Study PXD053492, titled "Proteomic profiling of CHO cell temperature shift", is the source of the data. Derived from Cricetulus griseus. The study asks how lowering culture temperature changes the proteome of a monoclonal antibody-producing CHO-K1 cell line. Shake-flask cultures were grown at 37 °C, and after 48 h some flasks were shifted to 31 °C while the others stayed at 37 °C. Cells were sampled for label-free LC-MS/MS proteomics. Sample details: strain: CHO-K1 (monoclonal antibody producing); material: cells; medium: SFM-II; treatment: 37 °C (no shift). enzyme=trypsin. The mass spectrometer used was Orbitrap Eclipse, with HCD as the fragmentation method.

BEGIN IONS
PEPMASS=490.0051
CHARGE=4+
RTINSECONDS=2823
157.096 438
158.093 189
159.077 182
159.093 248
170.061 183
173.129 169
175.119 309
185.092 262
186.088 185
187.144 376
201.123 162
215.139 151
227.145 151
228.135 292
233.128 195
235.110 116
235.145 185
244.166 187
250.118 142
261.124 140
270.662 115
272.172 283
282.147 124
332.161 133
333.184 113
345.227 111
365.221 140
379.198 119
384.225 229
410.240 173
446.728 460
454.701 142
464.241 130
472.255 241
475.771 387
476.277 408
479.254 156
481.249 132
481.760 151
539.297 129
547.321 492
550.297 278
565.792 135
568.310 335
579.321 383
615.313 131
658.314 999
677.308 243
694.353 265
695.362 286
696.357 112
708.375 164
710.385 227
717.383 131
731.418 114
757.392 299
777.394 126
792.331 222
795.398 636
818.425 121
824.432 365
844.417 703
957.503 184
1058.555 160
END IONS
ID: GTKPPSPYATLSVGETSHK
Posterior probability: 99%
Formula: C86H137N23O29
Explained intensity: 31%
Bonds covered: 10 of 18
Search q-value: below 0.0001
Source protein: Extended synaptotagmin-1 (Esyt1, A0A8C2MCB3)
Position in protein: 803-821
Protein's organism: Cricetulus griseus
Observed mass: 1955.991 Da
Order not shown by the fragments: G1-T2, K3-P4, P5-S6, Y8-A9, G14-E15, T16-K19
Ion assignments:
472.255 y4
658.314 y6
757.392 y7
379.198 y7 2+
844.417 y8
282.147 y8 3+
957.503 y9
479.254 y9 2+
1058.555 y10
695.362 y13 2+
159.077 b2
384.225 b4
568.310 b6
333.184 b7 2+
550.297 b6-H2O
332.161 int(PYA)
410.240 int(KPPS)